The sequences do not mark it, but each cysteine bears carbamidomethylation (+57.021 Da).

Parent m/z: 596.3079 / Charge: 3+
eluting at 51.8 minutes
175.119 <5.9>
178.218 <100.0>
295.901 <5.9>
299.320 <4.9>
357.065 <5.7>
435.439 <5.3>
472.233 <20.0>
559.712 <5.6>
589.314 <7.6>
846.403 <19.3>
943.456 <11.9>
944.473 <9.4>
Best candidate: KVPDFLGSPGAEGK(gg)DR
Conf.: 90%
Also possible: nothing close
Molecular formula: C77H123N23O26 | Mass error: +0.5 ppm | Matched intensity: 28% | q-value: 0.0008 | Protein match: Intraflagellar transport protein 140 homolog (IFT140, Q96RY7) | Protein positions: 353-368 | Taxon: Homo sapiens | Measured neutral mass: 1785.902 Da | Stretches of unproven order: K1-S8, G10-D15
Fragment annotation:
m/z 175.119: y1 +R
m/z 846.403: y7
m/z 943.456: y8 +P
m/z 472.233: y8++

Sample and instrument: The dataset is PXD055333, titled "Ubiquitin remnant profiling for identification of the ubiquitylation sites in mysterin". Organism: Homo sapiens. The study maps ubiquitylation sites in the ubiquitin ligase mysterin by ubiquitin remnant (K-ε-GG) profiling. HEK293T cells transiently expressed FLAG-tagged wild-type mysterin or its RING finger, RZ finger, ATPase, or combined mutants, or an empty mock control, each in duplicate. Experimental condition: strain: HEK293T; material: cells; genotype: mysterin RZ finger mutant (H4509A) overexpression; extract: K-ε-GG ubiquitin remnant peptide enrichment. The proteins underwent trypsin digestion. MS2 spectra: HCD, acquired on Orbitrap Fusion Lumos.